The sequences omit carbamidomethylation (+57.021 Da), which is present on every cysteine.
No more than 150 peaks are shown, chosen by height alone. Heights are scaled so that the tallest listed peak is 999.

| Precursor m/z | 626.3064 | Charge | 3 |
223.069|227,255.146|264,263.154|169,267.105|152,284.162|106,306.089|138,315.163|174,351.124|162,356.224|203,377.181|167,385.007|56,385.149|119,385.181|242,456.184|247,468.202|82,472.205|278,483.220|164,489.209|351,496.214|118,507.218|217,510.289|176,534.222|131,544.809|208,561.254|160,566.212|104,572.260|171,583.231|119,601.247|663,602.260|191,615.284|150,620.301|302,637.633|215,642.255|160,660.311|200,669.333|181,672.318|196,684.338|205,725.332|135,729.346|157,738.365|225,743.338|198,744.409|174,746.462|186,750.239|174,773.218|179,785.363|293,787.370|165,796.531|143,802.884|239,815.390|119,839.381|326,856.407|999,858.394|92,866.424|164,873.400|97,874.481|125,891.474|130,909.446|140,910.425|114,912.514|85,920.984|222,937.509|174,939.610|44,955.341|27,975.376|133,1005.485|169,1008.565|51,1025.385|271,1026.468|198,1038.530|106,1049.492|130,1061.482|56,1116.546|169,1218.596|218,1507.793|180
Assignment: QQQQFTFIAALEHCR (0.99)
PTMs: only the fixed ones; Chemical formula: C82H125N25O24S; Monoisotopic mass: 1875.9050 Da; Precursor mass error: -4.1 ppm; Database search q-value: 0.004; From protein: Sperm acrosome-associated protein 9 (Spaca9, Q7TPM5); Species: Mus musculus; Order not shown by the fragments: Q4-F5, F7-I8, A10-L11, H13-R15
Peak assignments: 856.407 y7 | 601.247 y4 | 839.381 y7-NH3 | 620.301 prec-H2O+++ | 785.363 y6 | 472.205 y3 | 385.181 b3 | 738.365 y12-NH3++ | 660.311 b5 | 743.338 b6-H2O | 1116.546 y9 | 377.181 int QFT | 866.424 y14-NH3++ | 583.231 y4-H2O | 496.214 b4-NH3

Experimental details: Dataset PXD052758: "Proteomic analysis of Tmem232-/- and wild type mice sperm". The analysed material came from Mus musculus. Sample details: material: sperm from caudal epididymis; time: 8 weeks old; multiplexed genotypes: Tmem232 knockout and wild type. Enzyme: trypsin. The experiment used timsTOF Pro as its mass spectrometer. Peaks come from MaxQuant's processed lists, in which most multiply charged fragments are given as 1+.